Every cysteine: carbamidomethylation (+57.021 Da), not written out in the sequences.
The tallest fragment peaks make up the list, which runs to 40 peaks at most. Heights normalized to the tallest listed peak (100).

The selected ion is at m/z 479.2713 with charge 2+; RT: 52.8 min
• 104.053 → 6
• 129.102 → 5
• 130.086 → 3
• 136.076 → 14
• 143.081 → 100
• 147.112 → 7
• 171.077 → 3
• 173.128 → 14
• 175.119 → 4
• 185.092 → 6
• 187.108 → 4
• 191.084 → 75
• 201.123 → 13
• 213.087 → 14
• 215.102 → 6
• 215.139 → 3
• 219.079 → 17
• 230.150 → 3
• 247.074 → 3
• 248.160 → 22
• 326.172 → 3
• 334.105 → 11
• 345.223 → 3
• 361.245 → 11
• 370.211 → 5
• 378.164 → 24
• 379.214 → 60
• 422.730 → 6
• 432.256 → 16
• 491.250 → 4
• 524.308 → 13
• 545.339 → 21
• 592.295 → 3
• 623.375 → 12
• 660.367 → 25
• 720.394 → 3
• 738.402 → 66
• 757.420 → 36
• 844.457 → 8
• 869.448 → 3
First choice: ISPDLSVAR
Match probability: 0.99
Close rivals: none in contention
Modified residues: none
Elemental formula: C41H72N12O14
Calculated monoisotopic mass: 956.5291 Da
Precursor mass error: -1.1 ppm
Matched intensity: 33%
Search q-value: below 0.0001
Measured neutral mass: 956.528 Da
Peak annotations:
173.128  a2
175.119  y1
201.123  b2
326.172  PDL internal
345.223  y3
370.211  y7-H2O++
379.214  y7++
422.730  y8++
432.256  y4
545.339  y5
660.367  y6
757.420  y7
844.457  y8
Probable second peptide in the scan: SMDVYITK, 2+, precursor 478.74. Ions: y1 147.112, b2 219.079, y2 248.160, b3 334.105, y3 361.245, y4 524.308, y5 623.375, y6 738.402, y7 869.448

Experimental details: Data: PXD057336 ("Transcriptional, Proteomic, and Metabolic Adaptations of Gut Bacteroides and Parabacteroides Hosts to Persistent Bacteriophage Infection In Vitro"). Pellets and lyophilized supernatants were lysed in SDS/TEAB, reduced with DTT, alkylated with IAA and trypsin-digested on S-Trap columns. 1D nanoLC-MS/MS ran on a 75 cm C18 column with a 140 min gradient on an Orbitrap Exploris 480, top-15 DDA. Enzymatic digestion was performed using trypsin. Instrument: Orbitrap Exploris 480 (fragmentation by HCD).